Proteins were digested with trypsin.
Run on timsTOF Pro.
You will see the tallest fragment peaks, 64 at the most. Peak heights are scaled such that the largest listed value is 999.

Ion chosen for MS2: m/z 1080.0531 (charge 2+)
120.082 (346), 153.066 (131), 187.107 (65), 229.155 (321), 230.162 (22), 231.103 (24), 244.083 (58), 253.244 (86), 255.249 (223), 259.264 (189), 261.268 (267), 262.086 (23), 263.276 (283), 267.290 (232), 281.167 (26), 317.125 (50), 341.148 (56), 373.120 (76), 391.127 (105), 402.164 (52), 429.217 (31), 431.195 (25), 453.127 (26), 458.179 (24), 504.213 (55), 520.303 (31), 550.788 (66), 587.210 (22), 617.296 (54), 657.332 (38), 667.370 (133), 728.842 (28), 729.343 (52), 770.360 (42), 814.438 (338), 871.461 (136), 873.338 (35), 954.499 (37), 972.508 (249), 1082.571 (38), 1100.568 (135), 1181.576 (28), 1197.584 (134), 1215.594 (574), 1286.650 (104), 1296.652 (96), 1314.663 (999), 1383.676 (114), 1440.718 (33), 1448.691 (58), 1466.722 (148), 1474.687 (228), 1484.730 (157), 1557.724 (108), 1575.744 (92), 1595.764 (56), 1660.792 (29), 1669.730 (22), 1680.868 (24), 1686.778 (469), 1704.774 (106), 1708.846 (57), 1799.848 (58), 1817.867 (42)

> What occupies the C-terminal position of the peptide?
Leucine or isoleucine (L/I).

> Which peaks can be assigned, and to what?
b9 = 1314.663, b8 = 1215.594, b12-18 = 1686.778, immonium F = 120.082, b4 = 814.438, y2 = 229.155, b6 = 972.508, b10 = 1474.687, b5 = 871.461, b7 = 1100.568, b8-18 = 1197.584, b3 = 667.370, b11-18 = 1557.724, b12 = 1704.774, C[+57.0215]TE internal = 391.127, b9-18 = 1296.652, b11 = 1575.744, b13-18 = 1799.848, C[+57.0215]TEL internal = 504.213, GTQD internal = 402.164, b13 = 1817.867, b6-18 = 954.499, b2 = 520.303, C[+57.0215]T internal = 262.086

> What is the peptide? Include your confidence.
* [+304.2071]-TNFFGTQDVC[+57.0215]TELLPL (99%)

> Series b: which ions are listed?
b2, b3, b4, b5, b6, b7, b8, b9, b10, b11, b12 and b13.

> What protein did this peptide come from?
Carbonyl reductase (NADPH) (CHCR2, Q924V2), residues 113 to 128; number of other genes with the same peptide: 3.